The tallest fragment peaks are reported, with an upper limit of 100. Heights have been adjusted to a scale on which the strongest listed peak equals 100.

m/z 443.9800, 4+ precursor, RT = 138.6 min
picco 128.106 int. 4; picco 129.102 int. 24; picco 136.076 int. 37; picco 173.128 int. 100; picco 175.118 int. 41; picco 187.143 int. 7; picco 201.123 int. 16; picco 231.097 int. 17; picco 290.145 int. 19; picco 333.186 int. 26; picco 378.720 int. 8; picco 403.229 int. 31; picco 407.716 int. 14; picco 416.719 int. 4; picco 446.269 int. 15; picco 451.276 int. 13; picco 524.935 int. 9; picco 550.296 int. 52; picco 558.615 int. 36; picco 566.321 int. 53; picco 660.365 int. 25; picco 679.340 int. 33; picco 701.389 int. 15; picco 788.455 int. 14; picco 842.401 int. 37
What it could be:
* VTLRSDKMYEFLDR: 0.99
Formula: C78H125N21O24S; Monoisotopic mass: 1771.8927 Da; Precursor mass error: -1.0 ppm; Share of listed intensity explained: 63%; Measured neutral mass: 1771.891 Da; Residues whose order the peaks leave open: L3-M8
Assigned peaks:
173.13 a2
550.30 y4
175.12 y1
842.40 y6
136.08 Imm-Y
558.62 y13^3
679.34 y5
403.23 y3
290.15 y2
201.12 b2
524.94 y12^3
Apparently also in the isolation window: SLTEIKDVLASR, 3+, precursor 444.59. Ions: y3 333.19, y4 446.27, y6 660.37, y7 788.46

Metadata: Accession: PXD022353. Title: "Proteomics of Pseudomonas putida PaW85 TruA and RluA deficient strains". Source species: Pseudomonas putida KT2440. Sample details: strain: PaW85 (KT2440 isogenic); material: whole cells; genotype: rluA deletion; medium: M9 glucose + casamino acids; time: mid-log phase. Peptides were produced with trypsin as the protease. Instrument of acquisition: LTQ Orbitrap XL.